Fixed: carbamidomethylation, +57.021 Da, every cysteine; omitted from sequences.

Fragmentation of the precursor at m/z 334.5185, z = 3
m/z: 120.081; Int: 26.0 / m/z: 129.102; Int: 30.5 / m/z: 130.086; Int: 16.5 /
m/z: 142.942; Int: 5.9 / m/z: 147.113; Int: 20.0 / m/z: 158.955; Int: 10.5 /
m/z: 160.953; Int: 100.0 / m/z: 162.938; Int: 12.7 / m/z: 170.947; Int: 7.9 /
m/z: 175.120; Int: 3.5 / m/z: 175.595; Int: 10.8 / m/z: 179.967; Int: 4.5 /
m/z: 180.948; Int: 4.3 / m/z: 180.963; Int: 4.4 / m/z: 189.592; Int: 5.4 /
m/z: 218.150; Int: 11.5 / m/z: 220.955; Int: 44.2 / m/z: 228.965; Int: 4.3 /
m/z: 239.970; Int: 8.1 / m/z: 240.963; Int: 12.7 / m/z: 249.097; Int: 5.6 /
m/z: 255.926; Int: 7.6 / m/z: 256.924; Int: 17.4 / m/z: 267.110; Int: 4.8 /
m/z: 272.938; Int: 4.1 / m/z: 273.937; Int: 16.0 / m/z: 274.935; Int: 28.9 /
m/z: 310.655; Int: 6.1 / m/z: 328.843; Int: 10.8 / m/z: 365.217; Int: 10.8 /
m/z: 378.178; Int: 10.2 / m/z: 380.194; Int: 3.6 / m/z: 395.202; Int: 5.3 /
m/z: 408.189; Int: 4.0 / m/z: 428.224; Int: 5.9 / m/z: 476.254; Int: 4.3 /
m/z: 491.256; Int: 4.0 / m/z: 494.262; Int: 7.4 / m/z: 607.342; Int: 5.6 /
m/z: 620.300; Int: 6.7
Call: KEHLEFAK (confident)
Mods: none | Formula: C46H72N12O13 | Theoretical neutral mass: 1000.5342 Da
Peak assignments: {"129.102": "y1-H2O", "120.081": "imm F", "147.113": "y1", "130.086": "y1-NH3", "218.150": "y2", "328.843": "precursor-NH3+++", "365.217": "y3", "378.178": "b3-NH3", "494.262": "y4", "620.300": "b5-NH3", "310.655": "b5-NH3++", "428.224": "b7++", "607.342": "y5", "189.592": "b3-NH3++", "395.202": "b3", "476.254": "y4-H2O", "491.256": "b4-NH3", "380.194": "int(EHL)"}

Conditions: The sample: organism: Metallosphaera javensis; material: whole cells; treatment: none (host monoculture). Digestion: trypsin. The fragmentation method was HCD, and the measurements were made on Orbitrap Exploris 480.